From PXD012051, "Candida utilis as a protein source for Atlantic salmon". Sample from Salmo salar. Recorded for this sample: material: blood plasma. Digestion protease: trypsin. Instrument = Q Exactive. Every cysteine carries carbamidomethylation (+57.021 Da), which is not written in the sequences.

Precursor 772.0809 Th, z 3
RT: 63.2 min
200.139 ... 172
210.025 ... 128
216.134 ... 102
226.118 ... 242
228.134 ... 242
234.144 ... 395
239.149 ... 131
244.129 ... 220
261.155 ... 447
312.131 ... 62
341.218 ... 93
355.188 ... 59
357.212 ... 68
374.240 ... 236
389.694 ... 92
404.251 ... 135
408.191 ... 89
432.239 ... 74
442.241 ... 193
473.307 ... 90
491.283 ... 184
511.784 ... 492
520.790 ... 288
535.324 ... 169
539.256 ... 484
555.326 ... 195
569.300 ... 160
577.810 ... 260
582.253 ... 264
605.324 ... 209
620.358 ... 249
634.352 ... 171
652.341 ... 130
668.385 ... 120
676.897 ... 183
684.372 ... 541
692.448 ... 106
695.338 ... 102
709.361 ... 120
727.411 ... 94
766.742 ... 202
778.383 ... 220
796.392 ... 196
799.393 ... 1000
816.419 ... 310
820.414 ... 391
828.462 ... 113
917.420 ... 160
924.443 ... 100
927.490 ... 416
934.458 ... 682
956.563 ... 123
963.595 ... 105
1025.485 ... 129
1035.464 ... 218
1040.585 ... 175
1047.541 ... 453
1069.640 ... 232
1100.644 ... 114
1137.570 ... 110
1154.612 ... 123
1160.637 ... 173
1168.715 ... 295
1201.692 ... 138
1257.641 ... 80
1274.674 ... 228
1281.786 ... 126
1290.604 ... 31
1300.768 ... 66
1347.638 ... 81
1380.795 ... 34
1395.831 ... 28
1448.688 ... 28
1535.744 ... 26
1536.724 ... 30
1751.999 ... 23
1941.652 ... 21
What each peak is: [(799.393, "b7+"), (934.458, "y9+"), (684.372, "b6+"), (511.784, "b9-H2O++"), (1047.541, "y10+"), (927.490, "b8+"), (234.144, "y2+"), (820.414, "y8+"), (520.790, "b9++"), (577.810, "b10++"), (228.134, "internal-IN"), (1274.674, "y12+"), (244.129, "internal-DK"), (605.324, "y6+"), (555.326, "b5+"), (442.241, "b4+"), (491.283, "y5+"), (1040.585, "b9+"), (1160.637, "y11+"), (200.139, "internal-IN-CO"), (634.352, "b11++"), (569.300, "b10-NH3++"), (917.420, "y9-NH3+"), (404.251, "y4+"), (239.149, "b2-NH3+"), (1154.612, "b10+"), (216.134, "y2-H2O+"), (341.218, "internal-INL"), (1257.641, "y12-NH3+"), (357.212, "internal-DKI"), (1380.795, "b12+")]
Matches:
#1 VRGELEDKINLLNSQNSGISK (0.99)
PTMs: none | Chemical formula: C97H168N30O35 | Calculated mass: 2313.2288 Da | Precursor mass error: -3.4 ppm | Intensity explained: 55% | Bonds covered: 14 of 20 | Protein match: Leucine-rich repeat-containing protein DDB_G0290503 isoform X1 (LOC106569441, A0ABM3CUI0) | Precursor neutral mass: 2313.221 Da | Stretches of unproven order: V1-E4, S14-Q15, G18-I19, S20-K21